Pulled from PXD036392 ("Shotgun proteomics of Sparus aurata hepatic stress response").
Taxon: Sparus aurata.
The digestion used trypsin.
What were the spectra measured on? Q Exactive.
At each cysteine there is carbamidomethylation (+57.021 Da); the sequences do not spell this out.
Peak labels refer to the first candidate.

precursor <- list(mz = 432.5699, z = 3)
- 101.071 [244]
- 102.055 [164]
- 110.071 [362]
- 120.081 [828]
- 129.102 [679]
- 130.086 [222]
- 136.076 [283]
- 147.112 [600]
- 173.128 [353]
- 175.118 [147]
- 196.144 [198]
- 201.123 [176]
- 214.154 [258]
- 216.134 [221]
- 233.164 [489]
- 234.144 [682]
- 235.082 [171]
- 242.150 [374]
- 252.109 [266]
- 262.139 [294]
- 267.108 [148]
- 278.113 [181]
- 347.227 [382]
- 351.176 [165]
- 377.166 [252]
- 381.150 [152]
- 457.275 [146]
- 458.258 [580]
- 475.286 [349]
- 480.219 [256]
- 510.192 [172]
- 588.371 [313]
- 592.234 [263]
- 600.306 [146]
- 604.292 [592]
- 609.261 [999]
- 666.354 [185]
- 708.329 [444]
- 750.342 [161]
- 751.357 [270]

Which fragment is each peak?
ion	m/z
y1	147.112
y2	234.144
y3	347.227
y4	475.286
y5	588.371
b3	351.176
b4	480.219
b5	609.261
b6	708.329
y1-H2O	129.102
y1-NH3	130.086
y2-H2O	216.134
y4-H2O	457.275
y4-NH3	458.258
b5-NH3	592.234
int(IS-CO)	173.128
int(IS)	201.123
int(LQ-CO)	214.154
int(LQ)	242.150
int(NH)	252.109
int(HE)	267.108
int(NHE)	381.150
int(NHEE)	510.192
imm Q	101.071
imm E	102.055
imm H	110.071

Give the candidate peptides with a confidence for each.
- VNHEEVLQISK [very strong]

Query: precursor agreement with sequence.
A theoretical m/z of 432.5700 puts the error at -0.2 ppm.

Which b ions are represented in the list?
b3, b4, b5 and b6.

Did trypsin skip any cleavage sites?
Zero.

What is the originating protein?
Purine nucleoside phosphorylase (pnp4b, A0A671UJG9), residues 256 to 266.